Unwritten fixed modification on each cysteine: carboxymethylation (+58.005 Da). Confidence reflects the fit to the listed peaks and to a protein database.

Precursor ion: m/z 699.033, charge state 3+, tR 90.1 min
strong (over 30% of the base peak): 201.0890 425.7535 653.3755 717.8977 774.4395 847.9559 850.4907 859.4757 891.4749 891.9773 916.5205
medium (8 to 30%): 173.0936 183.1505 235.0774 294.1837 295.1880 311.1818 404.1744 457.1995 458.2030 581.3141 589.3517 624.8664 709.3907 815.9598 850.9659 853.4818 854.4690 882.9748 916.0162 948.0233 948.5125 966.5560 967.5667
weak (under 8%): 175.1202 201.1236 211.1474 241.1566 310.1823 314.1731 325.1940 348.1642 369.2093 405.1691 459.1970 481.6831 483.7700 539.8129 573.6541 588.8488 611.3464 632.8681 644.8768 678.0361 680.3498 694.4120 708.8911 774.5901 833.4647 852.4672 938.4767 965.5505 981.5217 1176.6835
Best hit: AEISM(+15.99)LEGAVLDIRYGVSR
Certainty: 0.99
Other candidates: none
Mods: oxidation on M5
Elemental formula: C90H151N25O30S
Calculated monoisotopic mass: 2094.0779 Da
Share of listed intensity explained: 80%
Cleavages seen: 13 of 18
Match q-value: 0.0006
Measured neutral mass: 2094.077 Da
Peak assignments: [(173.0936, "a2"), (175.1202, "y1"), (201.0890, "b2"), (201.1236, "int. IS"), (235.0774, "int. SM(+15.99)"), (314.1731, "b3"), (348.1642, "int. ISM(+15.99)"), (369.2093, "y6(2+)"), (425.7535, "y7(2+)"), (539.8129, "y9(2+)"), (581.3141, "y5"), (589.3517, "y10(2+)"), (624.8664, "y11(2+)"), (653.3755, "y12(2+)"), (708.8911, "y13-H2O(2+)"), (709.3907, "y13-NH3(2+)"), (717.8977, "y13(2+)"), (774.4395, "y14(2+)"), (815.9598, "y15-CH4SO(2+)"), (833.4647, "y7-NH3"), (847.9559, "y15(2+)"), (850.4907, "y7"), (859.4757, "y16-CH4SO(2+)"), (882.9748, "y16-NH3(2+)"), (891.4749, "y16(2+)"), (891.9773, "y16(2+) 13C"), (916.0162, "y17-CH4SO(2+)"), (916.5205, "y17-CH4SO(2+) 13C"), (948.0233, "y17(2+)"), (948.5125, "y8-NH3")]

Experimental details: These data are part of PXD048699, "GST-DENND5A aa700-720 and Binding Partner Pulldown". The specimen is from Rattus norvegicus. The protein sample was treated with trypsin for digestion. The experiment used Orbitrap Fusion as its mass spectrometer.